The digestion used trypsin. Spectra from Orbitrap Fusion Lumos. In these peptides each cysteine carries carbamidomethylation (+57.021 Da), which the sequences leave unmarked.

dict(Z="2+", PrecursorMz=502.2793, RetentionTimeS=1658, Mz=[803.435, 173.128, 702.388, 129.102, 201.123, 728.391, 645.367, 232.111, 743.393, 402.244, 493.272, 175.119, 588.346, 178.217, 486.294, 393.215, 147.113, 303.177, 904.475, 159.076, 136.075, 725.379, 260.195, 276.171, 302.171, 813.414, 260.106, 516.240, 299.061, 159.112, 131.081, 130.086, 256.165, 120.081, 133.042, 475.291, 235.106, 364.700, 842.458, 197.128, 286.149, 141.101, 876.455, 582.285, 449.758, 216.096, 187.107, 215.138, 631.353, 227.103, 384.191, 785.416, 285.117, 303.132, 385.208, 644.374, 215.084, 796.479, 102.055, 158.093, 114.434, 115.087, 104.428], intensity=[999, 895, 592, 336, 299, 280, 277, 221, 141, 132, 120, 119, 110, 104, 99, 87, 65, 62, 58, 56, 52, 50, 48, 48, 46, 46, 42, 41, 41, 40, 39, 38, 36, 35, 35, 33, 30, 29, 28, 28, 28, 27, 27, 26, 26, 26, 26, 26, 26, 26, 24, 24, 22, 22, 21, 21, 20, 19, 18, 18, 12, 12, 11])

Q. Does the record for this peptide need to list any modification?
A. No.

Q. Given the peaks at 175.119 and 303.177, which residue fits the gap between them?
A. With a residue mass of 128.059, glutamine (Q) matches the gap of 128.058.

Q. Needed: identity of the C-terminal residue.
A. Residue: arginine (R).

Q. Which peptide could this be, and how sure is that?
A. SLTGGSVVQR - 99%

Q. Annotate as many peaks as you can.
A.
- int(TG-CO), 131.081
- y1-NH3, 158.093
- int(TG), 159.076
- int(SV-CO), 159.112
- a2, 173.128
- y1, 175.119
- int(SV), 187.107
- int(LT-H2O), 197.128
- b2, 201.123
- int(LT), 215.138
- int(TGG), 216.096
- y2-NH3, 286.149
- b3, 302.171
- int(TGGS), 303.132
- y2, 303.177
- y8-H2O(2+), 393.215
- y3, 402.244
- y9-H2O(2+), 449.758
- parent-H2O(2+), 493.272
- y5, 588.346
- y6, 645.367
- y7, 702.388
- y8, 803.435

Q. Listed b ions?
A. b2 and b3.

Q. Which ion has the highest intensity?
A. Ion y8 is the peak at m/z 803.435: the last 8 residues (TGGSVVQR), charge 1+.

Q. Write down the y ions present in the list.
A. y1, y2, y3, y5, y6, y7 and y8.

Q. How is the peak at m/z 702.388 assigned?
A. The ion observed at m/z 702.388 is y7. It represents the last 7 residues (GGSVVQR), charge 1+.